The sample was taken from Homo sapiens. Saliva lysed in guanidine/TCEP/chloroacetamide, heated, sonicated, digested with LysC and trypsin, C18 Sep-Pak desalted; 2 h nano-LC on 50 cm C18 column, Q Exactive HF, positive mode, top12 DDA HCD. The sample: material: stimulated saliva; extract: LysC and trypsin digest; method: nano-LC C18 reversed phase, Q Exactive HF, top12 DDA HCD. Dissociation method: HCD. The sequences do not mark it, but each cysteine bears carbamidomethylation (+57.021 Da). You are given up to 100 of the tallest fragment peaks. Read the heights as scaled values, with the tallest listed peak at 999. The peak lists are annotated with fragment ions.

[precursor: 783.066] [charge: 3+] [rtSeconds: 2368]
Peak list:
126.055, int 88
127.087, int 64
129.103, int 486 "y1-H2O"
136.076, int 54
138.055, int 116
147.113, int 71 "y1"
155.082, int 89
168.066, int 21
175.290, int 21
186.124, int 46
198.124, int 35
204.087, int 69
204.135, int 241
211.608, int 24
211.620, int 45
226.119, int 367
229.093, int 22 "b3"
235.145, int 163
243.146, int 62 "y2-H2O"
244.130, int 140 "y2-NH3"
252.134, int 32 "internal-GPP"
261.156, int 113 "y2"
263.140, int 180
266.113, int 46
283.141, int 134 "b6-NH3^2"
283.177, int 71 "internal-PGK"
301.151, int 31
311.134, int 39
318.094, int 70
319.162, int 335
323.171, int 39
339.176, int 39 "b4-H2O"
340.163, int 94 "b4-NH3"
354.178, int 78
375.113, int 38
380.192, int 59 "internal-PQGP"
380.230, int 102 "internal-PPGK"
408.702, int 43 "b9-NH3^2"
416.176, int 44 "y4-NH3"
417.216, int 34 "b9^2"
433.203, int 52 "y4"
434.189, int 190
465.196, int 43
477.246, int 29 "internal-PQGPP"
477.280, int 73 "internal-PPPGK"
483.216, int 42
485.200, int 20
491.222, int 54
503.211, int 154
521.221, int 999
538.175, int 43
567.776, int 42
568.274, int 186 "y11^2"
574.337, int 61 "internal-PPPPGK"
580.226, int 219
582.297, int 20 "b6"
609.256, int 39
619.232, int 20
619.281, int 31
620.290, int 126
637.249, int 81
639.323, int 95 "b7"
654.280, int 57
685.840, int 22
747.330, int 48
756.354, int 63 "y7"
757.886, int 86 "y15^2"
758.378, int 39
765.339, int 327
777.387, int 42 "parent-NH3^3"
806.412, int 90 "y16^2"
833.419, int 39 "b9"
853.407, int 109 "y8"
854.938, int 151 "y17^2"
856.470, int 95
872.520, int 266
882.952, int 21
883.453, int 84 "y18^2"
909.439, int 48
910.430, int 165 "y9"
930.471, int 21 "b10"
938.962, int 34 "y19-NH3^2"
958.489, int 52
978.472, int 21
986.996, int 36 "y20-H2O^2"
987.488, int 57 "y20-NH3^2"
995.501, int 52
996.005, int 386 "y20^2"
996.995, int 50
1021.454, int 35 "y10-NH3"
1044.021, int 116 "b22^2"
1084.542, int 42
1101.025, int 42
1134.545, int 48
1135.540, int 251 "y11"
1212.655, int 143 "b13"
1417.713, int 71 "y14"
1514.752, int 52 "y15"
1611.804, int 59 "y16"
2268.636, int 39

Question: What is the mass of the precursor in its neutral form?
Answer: M = (m/z − 1.00728) × 3 = 2346.176 Da.

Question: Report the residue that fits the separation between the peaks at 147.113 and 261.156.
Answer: The two peaks differ by 114.043; this matches asparagine (N), residue mass 114.043.

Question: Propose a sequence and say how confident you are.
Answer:
#1 GGNKPQGPPPPGKPQGPPPQ[+0.9840]GDNK, 0.99